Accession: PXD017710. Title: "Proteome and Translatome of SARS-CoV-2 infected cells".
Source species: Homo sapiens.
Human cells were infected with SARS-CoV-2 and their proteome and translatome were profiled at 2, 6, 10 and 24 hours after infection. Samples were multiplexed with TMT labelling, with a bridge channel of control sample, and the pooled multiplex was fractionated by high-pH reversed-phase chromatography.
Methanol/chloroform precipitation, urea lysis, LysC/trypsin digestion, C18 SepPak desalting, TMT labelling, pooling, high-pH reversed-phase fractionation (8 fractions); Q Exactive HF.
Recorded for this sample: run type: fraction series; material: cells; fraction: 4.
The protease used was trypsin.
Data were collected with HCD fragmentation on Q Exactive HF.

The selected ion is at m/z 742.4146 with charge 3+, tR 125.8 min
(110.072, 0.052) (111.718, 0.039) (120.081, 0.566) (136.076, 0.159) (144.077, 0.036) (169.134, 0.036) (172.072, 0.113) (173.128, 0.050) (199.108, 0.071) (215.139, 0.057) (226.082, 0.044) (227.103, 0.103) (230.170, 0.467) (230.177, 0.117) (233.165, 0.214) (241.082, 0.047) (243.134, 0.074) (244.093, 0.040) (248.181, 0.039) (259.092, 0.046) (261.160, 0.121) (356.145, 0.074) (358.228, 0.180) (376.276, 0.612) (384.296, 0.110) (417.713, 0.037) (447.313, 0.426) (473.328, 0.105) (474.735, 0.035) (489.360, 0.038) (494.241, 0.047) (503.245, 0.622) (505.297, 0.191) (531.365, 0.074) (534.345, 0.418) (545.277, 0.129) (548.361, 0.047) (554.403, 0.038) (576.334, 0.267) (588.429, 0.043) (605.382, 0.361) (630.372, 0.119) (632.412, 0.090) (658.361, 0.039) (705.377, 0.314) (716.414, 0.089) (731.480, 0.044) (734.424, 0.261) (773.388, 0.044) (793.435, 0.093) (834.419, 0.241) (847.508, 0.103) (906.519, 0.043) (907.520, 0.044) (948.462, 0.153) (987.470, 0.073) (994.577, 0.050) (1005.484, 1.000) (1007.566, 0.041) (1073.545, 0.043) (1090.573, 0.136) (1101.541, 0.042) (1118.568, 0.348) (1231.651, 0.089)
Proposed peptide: (tmt)-QFAEENGLLFLEASAK(tmt)
Estimated probability: 99%
Lower-ranked matches: none close
Modified residues: a TMT 6/10/11-plex tag on the N-terminus and a TMT 6/10/11-plex tag on K16; Molecular formula: C96[13C]8H163N21[15N]2O30; Monoisotopic mass: 2224.2145 Da; Precursor mass error: +3.3 ppm; Bonds covered: 15 of 15; Protein: Ras-related protein Rab-14 (RAB14, P61106); Taxon: Homo sapiens; Residues the ladder does not order: none
What each peak is: [(120.081, "immonium F"), (144.077, "int NG-CO"), (172.072, "int NG"), (215.139, "int LE-CO"), (226.082, "int EN-H2O"), (230.170, "intact tag"), (233.165, "int LF-CO"), (241.082, "int EE-H2O"), (243.134, "int LE"), (244.093, "int EN"), (259.092, "int EE"), (261.160, "int LF"), (358.228, "b1"), (376.276, "y1"), (447.313, "y2"), (505.297, "b2"), (534.345, "y3"), (576.334, "b3"), (605.382, "y4"), (705.377, "b4"), (716.414, "y5-H2O"), (734.424, "y5"), (834.419, "b5"), (847.508, "y6"), (948.462, "b6"), (987.470, "b7-H2O"), (994.577, "y7"), (1005.484, "b7"), (1090.573, "a8"), (1101.541, "b8-NH3"), (1118.568, "b8"), (1231.651, "b9")]